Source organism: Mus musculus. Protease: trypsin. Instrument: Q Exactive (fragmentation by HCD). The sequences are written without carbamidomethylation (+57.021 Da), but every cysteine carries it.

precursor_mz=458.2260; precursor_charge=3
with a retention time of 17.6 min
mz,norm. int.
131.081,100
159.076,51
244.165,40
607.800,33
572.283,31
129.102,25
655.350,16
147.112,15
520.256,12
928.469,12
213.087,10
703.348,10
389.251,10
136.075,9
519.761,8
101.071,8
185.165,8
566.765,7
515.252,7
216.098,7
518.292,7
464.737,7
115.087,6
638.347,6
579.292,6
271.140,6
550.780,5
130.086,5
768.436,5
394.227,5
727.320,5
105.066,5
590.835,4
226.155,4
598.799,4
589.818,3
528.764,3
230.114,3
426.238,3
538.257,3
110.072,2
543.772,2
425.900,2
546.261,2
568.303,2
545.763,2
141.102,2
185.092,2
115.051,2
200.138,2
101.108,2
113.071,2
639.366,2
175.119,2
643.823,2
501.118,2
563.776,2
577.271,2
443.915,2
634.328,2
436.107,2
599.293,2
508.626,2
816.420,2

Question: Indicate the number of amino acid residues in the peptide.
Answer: Peptide length = 11 residues.

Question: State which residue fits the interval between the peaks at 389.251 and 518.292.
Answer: The residue matching the gap of 129.041 is glutamate (E), residue mass 129.043.

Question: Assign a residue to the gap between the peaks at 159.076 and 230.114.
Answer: Delta = 71.038; match: alanine (A) (residue mass 71.037).

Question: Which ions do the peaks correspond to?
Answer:
mz,ion
147.112,y1 +K
389.251,y2 +K(+114.04)
518.292,y3 +E
655.350,y4 +H
768.436,y5 +L
928.469,y6 +C
464.737,y6(2+)
528.764,y7(2+) +Q
572.283,y8(2+) +S
607.800,y9(2+) +A
159.076,b2 +SA
230.114,b3 +A
129.102,y1-18
130.086,y1-17
519.761,y7-18(2+)
520.256,y7-17(2+)
598.799,y9-18(2+)
599.293,y9-17(2+)
131.081,a2
216.098,int(SQ)
101.071,immonium Q
101.108,immonium K
110.072,immonium H

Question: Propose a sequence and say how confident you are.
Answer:
- SAASQCLHEK(+114.04)K (99%)